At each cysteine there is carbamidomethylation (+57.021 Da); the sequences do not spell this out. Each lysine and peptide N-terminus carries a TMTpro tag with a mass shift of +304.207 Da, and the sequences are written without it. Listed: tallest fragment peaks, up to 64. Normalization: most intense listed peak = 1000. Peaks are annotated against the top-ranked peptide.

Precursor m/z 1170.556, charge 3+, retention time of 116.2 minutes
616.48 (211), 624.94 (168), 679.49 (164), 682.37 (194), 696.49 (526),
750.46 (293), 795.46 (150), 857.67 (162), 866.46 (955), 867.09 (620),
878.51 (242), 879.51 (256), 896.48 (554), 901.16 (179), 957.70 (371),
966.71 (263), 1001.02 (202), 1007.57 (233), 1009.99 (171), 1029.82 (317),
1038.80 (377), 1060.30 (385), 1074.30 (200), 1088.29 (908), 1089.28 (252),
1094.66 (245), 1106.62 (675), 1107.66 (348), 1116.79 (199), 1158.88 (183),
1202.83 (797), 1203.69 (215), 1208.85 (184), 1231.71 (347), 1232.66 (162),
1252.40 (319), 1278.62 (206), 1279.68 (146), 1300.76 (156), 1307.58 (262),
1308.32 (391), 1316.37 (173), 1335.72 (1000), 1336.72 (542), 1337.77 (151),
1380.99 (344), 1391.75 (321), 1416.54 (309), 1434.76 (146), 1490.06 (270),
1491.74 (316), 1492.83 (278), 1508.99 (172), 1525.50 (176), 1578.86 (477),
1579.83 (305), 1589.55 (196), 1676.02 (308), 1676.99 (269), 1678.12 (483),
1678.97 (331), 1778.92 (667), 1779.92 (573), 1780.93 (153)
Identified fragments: 679.49 (y_6); 750.46 (y_7); 879.51 (y_8); 1007.57 (y_9); 1106.62 (y_10); 1278.62 (y_12); 1335.72 (y_13); 1434.76 (y_14); 1491.74 (y_15); 1578.86 (y_16); 1778.92 (y_18); 1060.30 (y_21++); 1208.85 (y_23++); 795.46 (b_6); 896.48 (b_7); 1094.66 (b_9); 1231.71 (b_10); 616.48 (b_10++); 1391.75 (b_11); 696.49 (b_11++); 866.46 (b_14++); 966.71 (b_16++); 1009.99 (b_17++); 1038.80 (b_18++); 1088.29 (b_19++); 1116.79 (b_20++); 1202.83 (b_22++); 1252.40 (b_23++); 1316.37 (b_24++); 1380.99 (b_25++); 1416.54 (b_26++); 1490.06 (b_27++); 1525.50 (b_28++); 1589.55 (b_29++); 878.51 (b_7-H2O); 957.70 (b_16-H2O++); 1107.66 (y_10 isotope); 1232.66 (b_10 isotope); 1279.68 (y_12 isotope); 1336.72 (y_13 isotope); 1492.83 (y_15 isotope); 1579.83 (y_16 isotope); 1779.92 (y_18 isotope)
Interpretation: STSAGSTPTHCPQDSLSGVGGDVQEAFAQGTR - secure
Mods: only the fixed ones
Chemical formula: C138[13C]7H230N42[15N]2O55S
Calculated mass: 3508.6449 Da
Explained intensity: 75%
Cleavages seen: 19 of 31
Organism: Homo sapiens
Measured neutral mass: 3508.646 Da
Residues the ladder does not order: S1-S6, P8-T9, P12-D14, S15-L16, G21-D22, G30-R32

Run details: Sample origin: Homo sapiens. Sample details: strain: HEK293A; material: cells; extract: streptavidin pulldown of biotinylated proteins; multiplexed conditions: Galphaq(Q209L)-TurboID, Galphaq(wild type)-TurboID, TurboID-CaaX control. The proteins had been digested by trypsin. Instrument: Orbitrap Fusion, CID. Fragments were measured at unit resolution, so match them within 0.5 m/z.